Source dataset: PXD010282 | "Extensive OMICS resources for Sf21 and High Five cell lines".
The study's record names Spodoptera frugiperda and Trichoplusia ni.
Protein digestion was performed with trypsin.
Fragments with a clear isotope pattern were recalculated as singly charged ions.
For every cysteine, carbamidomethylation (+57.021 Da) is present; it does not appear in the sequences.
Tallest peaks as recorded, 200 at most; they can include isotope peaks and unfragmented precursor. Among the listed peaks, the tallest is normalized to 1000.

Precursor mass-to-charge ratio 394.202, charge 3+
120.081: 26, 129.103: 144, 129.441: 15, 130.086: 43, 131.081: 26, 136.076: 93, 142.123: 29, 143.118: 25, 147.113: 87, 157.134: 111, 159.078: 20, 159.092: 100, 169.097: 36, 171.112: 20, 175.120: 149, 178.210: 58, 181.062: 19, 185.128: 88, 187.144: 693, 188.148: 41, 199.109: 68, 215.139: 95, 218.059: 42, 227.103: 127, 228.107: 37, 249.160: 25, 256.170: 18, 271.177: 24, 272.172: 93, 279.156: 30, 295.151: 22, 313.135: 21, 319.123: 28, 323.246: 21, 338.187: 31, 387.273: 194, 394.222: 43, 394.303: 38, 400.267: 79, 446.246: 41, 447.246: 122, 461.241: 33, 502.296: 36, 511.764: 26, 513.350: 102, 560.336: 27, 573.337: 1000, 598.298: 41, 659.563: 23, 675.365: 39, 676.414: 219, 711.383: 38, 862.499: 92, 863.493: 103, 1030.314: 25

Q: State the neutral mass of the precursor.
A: 1179.584 Da, obtained as 3 × (m/z − 1.00728).

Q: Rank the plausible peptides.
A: TGCWYLKPR 0.99

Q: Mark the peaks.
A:
- y1+ +R, 175.120
- y2+ +P, 272.172
- y3+ +K, 400.267
- y4+ +L, 513.350
- y5+ +Y, 676.414
- y6+ +W, 862.499
- y7++ +C, 511.764
- b2+ +TG, 159.078
- a2+, 131.081
- immonium Y, 136.076
- immonium W, 159.092

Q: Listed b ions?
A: b2.